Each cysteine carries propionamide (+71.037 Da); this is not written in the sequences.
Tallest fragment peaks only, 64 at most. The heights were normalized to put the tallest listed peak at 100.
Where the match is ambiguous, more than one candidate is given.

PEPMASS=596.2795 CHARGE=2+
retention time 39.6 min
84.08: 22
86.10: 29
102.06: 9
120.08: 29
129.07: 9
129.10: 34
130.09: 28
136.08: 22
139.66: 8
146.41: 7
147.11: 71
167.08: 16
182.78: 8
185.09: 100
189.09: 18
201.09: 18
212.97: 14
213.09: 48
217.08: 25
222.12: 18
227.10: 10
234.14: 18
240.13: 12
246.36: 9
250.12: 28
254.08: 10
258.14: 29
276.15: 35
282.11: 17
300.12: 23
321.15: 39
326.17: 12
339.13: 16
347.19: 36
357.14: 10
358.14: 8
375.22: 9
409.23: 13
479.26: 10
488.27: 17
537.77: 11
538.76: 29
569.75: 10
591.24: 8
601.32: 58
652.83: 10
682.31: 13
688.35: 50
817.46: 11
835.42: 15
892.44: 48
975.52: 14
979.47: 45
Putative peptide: DPSGFSPEVQ(deam)K 0.99
Elemental formula: C52H78N12O20 | Monoisotopic mass: 1190.5455 Da | Precursor mass error: -0.9 ppm | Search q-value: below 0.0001 | Organism: Bos taurus | Precursor neutral mass: 1190.544 Da
Annotation:
- 84.08: imm(K-NH3)
- 102.06: imm(E)
- 120.08: imm(F)
- 129.10: y1-H2O
- 130.09: y1-NH3
- 147.11: y1
- 185.09: a2
- 213.09: b2
- 227.10: PE internal
- 258.14: y2-H2O
- 276.15: y2
- 282.11: b3-H2O
- 300.12: b3
- 326.17: PEV internal
- 339.13: b4-H2O
- 357.14: b4
- 375.22: y3
- 538.76: y10^2
- 591.24: b6
- 601.32: y5
- 688.35: y6
- 835.42: y7
- 892.44: y8
- 979.47: y9

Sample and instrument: Sampled organism(s): Bos taurus. Sample details: strain: German Holstein; material: kidney cortex and medulla; medium: total mixed ration, 15% crude protein. Digest: trypsin. The instrument was Q Exactive HF.